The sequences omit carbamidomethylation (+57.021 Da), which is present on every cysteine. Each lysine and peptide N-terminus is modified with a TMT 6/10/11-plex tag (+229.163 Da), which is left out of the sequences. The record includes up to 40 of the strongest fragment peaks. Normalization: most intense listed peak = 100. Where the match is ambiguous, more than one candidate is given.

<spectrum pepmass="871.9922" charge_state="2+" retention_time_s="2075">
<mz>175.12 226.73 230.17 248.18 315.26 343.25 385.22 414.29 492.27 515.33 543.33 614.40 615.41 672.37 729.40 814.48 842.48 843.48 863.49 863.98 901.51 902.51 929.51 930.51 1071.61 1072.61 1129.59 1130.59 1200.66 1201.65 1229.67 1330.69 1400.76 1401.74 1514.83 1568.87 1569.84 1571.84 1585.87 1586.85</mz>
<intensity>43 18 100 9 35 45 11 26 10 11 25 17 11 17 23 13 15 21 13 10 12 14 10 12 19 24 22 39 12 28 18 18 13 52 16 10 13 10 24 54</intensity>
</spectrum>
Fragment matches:
* 230.17 = tag ion
* 343.25 = b1
* 175.12 = y1
* 315.26 = a1
* 414.29 = b2
* 543.33 = b3
* 1072.61 = y10 13C
* 729.40 = b5
* 1129.59 = b9
* 1071.61 = y10
* 672.37 = b4
* 614.40 = y5
* 842.48 = b6
* 814.48 = y7
* 901.51 = y8
* 1200.66 = y11
* 515.33 = y4
* 615.41 = y5 13C
* 385.22 = y3-NH3
* 1568.87 = b13
* 929.51 = b7
Peptide call: LAEEGISAEVINLR (high)
Molecular formula: C73[13C]4H132N19[15N]O25
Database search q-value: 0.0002

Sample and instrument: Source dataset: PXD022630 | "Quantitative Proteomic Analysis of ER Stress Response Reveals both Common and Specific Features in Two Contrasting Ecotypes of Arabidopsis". Derived from Arabidopsis thaliana. Digest: trypsin. Tandem mass spectra were obtained on Q Exactive by means of HCD fragmentation.